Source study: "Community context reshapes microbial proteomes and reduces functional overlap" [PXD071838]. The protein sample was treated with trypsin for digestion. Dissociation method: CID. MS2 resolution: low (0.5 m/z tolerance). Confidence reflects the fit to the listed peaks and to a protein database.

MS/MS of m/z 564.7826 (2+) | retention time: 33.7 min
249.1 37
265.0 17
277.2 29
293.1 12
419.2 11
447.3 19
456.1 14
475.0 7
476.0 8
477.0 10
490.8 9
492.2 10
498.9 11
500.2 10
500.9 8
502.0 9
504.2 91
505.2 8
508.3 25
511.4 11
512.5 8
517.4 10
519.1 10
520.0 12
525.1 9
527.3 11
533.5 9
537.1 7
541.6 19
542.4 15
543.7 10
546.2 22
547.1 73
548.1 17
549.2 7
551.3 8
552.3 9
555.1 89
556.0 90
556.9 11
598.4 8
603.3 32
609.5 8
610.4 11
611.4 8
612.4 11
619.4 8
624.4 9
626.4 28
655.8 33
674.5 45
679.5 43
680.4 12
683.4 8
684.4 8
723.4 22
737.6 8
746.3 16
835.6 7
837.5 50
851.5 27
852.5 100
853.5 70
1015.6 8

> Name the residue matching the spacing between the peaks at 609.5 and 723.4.
The interval measures 113.9 and matches asparagine (N), residue mass 114.0.

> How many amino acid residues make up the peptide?
9 residues.

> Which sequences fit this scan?
LYENGYIEK
How sure: confident

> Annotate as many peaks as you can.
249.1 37 a2+
265.0 17 ?
277.2 29 b2+
293.1 12 ?
419.2 11 ?
447.3 19 ?
456.1 14 ?
475.0 7 ?
476.0 8 ?
477.0 10 ?
490.8 9 ?
492.2 10 ?
498.9 11 ?
500.2 10 ?
500.9 8 ?
502.0 9 ?
504.2 91 ?
505.2 8 ?
508.3 25 y8++
511.4 11 ?
512.5 8 ?
517.4 10 ?
519.1 10 ?
520.0 12 ?
525.1 9 ?
527.3 11 ?
533.5 9 ?
537.1 7 ?
541.6 19 ?
542.4 15 ?
543.7 10 ?
546.2 22 ?
547.1 73 ?
548.1 17 ?
549.2 7 ?
551.3 8 ?
552.3 9 y4+
555.1 89 ?
556.0 90 precursor-H2O++
556.9 11 ?
598.4 8 ?
603.3 32 ?
609.5 8 y5+
610.4 11 ?
611.4 8 ?
612.4 11 ?
619.4 8 ?
624.4 9 ?
626.4 28 ?
655.8 33 ?
674.5 45 ?
679.5 43 ?
680.4 12 ?
683.4 8 ?
684.4 8 ?
723.4 22 y6+
737.6 8 ?
746.3 16 ?
835.6 7 ?
837.5 50 ?
851.5 27 ?
852.5 100 y7+
853.5 70 ?
1015.6 8 y8+

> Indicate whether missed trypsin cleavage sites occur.
Missed cleavages: none.

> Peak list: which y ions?
y4, y5, y6, y7 and y8.